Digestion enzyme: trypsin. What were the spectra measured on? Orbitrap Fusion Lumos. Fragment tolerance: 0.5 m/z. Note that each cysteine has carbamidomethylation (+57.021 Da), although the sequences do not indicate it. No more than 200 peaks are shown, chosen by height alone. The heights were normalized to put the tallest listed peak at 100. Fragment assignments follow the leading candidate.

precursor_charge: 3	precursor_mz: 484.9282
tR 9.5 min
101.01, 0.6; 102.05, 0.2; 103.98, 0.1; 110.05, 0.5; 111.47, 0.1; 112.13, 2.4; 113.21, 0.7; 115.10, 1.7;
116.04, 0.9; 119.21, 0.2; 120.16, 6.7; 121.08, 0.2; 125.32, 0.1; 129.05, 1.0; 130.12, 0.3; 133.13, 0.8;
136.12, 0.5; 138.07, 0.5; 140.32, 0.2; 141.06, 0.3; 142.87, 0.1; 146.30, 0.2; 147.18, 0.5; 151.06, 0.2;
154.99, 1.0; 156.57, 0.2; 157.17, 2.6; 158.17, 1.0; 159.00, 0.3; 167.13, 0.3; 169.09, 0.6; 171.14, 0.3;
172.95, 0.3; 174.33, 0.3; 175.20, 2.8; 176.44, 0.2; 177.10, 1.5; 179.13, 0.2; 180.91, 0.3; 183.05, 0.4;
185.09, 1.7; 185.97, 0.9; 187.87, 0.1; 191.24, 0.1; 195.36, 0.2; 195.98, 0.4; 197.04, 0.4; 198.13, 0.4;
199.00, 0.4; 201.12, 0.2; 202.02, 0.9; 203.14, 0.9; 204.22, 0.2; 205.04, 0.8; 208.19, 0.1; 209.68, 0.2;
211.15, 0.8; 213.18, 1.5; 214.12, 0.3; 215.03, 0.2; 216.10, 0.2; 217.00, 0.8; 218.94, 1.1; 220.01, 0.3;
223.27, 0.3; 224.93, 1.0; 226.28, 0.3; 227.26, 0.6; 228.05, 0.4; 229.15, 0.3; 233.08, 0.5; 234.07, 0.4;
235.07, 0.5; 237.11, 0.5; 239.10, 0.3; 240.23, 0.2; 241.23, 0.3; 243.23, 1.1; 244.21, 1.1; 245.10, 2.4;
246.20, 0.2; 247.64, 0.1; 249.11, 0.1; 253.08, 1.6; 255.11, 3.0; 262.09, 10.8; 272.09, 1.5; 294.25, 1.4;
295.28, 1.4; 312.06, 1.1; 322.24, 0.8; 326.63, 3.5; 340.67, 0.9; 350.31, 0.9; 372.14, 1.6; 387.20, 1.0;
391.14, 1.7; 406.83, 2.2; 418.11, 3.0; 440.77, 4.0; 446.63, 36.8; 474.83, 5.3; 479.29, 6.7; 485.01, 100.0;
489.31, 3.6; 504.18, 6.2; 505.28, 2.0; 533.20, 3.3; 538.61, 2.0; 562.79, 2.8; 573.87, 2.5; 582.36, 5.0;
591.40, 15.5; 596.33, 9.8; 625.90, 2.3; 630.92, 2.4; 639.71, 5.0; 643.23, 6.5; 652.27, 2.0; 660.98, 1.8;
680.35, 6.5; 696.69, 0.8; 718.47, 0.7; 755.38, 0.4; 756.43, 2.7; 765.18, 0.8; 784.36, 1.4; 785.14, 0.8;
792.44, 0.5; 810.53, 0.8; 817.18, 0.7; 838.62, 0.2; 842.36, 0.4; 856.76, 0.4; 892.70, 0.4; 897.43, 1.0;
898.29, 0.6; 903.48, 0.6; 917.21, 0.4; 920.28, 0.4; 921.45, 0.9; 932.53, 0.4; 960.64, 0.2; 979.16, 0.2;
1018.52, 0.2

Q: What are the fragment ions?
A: 175.20 = y1 | 262.09 = y2 | 391.14 = y3 | 504.18 = y4 | 387.20 = y6^2 | 489.31 = y8^2 | 326.63 = y8^3 | 562.79 = y9^2 | 591.40 = y10^2 | 446.63 = y11^3 | 272.09 = b2 | 533.20 = b5 | 680.35 = b6 | 340.67 = b6^2 | 596.33 = b10^2 | 639.71 = b11^2 | 245.10 = y2-NH3 | 643.23 = y5-NH3 | 582.36 = y10-H2O^2 | 440.77 = y11-H2O^3 | 255.11 = b2-NH3 | 312.06 = b3-NH3 | 479.29 = precursor-H2O^3 | 120.16 = imm F | 505.28 = y4+i

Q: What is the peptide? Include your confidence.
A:
  DRGFGFIRLESR (confident, 99%)

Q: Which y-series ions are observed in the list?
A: y1, y2, y3, y4, y6, y8, y9, y10 and y11.